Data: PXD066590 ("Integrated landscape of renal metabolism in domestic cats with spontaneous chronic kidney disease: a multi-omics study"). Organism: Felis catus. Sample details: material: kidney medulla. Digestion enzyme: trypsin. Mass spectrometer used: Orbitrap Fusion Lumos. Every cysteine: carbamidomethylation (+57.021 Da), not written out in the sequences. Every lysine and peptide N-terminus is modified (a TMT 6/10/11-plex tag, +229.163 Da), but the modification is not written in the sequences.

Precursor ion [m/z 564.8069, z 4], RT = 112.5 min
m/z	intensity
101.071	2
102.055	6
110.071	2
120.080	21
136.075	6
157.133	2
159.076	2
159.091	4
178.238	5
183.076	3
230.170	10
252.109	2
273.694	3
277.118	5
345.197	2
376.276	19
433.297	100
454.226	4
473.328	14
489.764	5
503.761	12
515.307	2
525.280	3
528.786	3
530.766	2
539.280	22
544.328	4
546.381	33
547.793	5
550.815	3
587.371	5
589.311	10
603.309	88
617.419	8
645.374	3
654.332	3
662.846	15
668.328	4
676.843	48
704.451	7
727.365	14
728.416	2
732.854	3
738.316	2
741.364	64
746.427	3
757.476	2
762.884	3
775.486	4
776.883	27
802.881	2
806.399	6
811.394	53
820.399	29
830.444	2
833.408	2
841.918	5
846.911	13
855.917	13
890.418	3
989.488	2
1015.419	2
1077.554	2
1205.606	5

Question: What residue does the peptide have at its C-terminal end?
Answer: K (lysine).

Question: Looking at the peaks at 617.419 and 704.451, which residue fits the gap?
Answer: The separation is 87.032, consistent with serine (S) at residue mass 87.032.

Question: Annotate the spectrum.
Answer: 376.276 = y1, 433.297 = y2, 546.381 = y3, 273.694 = y3^2, 617.419 = y4, 704.451 = y5, 775.486 = y6, 345.197 = b1, 454.226 = b6^2, 503.761 = b7^2, 1077.554 = b8, 539.280 = b8^2, 1205.606 = b9, 603.309 = b9^2, 676.843 = b10^2, 741.364 = b11^2, 776.883 = b12^2, 820.399 = b13^2, 855.917 = b14^2, 757.476 = y6-18, 890.418 = b6-17, 989.488 = b7-17, 530.766 = b8-17^2, 668.328 = b10-17^2, 732.854 = b11-17^2, 811.394 = b13-18^2, 846.911 = b14-18^2, 159.076 = int. AS, 277.118 = int. FE, 101.071 = imm. Q, 102.055 = imm. E, 120.080 = imm. F, 136.075 = imm. Y, 230.170 = intact tag

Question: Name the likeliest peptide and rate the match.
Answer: DGGREYVAQFEASALGK
Posterior probability: 0.99
Could also be: none

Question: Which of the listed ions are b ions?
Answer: b1, b6, b7, b8, b9, b10, b11, b12, b13 and b14.

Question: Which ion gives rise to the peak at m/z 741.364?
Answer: m/z: 741.364 | Ion: b11^2 | Description: the first 11 residues (DGGREYVAQFE), charge 2+

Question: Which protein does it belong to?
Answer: Apolipoprotein A-I (APOA1, A0ABI7YH13), residues 97 to 113.